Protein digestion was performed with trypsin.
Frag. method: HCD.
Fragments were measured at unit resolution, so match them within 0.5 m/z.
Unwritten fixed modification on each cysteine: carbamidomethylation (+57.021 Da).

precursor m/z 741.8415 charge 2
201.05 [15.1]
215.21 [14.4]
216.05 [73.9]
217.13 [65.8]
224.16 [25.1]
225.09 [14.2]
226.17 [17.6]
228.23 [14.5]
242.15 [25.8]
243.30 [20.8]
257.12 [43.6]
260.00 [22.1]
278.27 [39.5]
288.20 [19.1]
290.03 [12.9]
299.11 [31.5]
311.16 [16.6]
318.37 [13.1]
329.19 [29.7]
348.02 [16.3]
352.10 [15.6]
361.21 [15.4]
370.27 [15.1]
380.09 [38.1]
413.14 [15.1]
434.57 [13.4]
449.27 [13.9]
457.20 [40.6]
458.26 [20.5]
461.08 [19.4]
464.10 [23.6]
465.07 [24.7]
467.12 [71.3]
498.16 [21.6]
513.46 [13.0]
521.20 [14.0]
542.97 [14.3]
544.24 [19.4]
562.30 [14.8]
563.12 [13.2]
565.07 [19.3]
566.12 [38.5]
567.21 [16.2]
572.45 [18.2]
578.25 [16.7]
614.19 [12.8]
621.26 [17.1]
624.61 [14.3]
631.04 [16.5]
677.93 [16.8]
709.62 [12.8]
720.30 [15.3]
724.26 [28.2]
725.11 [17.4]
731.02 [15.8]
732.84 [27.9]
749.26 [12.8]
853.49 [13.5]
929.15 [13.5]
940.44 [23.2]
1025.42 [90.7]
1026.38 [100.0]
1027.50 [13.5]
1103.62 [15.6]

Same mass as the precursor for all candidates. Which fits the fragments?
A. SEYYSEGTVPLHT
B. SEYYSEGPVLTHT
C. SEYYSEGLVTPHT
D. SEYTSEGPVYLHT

A, i.e. SEYYSEGTVPLHT. Tally of matched b and y ions: 11 for A, 8 for B, 9 for C and 6 for D.

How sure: firm, 99%
Matched peaks:
| m/z | ion |
|---|---|
| 467.12 | y4 |
| 257.12 | y2 |
| 566.12 | y5 |
| 380.09 | b3 |
| 724.26 | y7 |
| 732.84 | parent-H2O++ |
| 940.44 | y9 |
| 725.11 | y7 isotope |
| 567.21 | y5 isotope |
| 1103.62 | y10 |
| 352.10 | a3 or y3-H2O |
| 370.27 | y3 |
| 542.97 | b4 |
| 449.27 | y4-H2O |
| 853.49 | y8 |